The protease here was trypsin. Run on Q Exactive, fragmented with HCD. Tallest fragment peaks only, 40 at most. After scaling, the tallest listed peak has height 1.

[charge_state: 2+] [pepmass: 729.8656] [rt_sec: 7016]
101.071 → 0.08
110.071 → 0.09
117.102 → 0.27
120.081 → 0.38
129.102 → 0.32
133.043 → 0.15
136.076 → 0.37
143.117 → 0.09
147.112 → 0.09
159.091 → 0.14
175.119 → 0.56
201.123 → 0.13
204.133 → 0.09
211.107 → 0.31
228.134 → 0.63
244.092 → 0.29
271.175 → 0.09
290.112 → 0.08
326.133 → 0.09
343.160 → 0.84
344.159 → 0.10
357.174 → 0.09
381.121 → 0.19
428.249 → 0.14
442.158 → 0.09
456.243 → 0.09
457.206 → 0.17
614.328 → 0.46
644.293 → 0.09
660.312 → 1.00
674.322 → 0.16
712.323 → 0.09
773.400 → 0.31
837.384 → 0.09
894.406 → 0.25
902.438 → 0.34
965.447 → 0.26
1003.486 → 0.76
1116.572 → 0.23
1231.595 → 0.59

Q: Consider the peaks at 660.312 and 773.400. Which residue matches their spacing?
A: The gap equals 113.088 and corresponds to leucine or isoleucine (L/I), which has a residue mass of 113.084.

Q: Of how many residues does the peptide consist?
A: Its length is 12 residues.

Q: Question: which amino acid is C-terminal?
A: R = arginine.

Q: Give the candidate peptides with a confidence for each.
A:
1) VQDITEIPC[Carbamidomethyl]VER - very strong

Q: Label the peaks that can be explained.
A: 101.071 [Imm-Q] | 133.043 [Imm-C(cam)] | 175.119 [y1] | 211.107 [b2-NH3] | 228.134 [b2] | 244.092 [internal-QD] | 326.133 [b3-NH3] | 343.160 [b3] | 357.174 [internal-QDI] | 428.249 [a4] | 456.243 [b4] | 660.312 [y5] | 773.400 [y6] | 902.438 [y7] | 1003.486 [y8] | 1116.572 [y9] | 1231.595 [y10]

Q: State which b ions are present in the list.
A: b2, b3 and b4.

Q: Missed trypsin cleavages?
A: The peptide contains none.

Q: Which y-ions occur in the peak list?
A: y1, y5, y6, y7, y8, y9 and y10.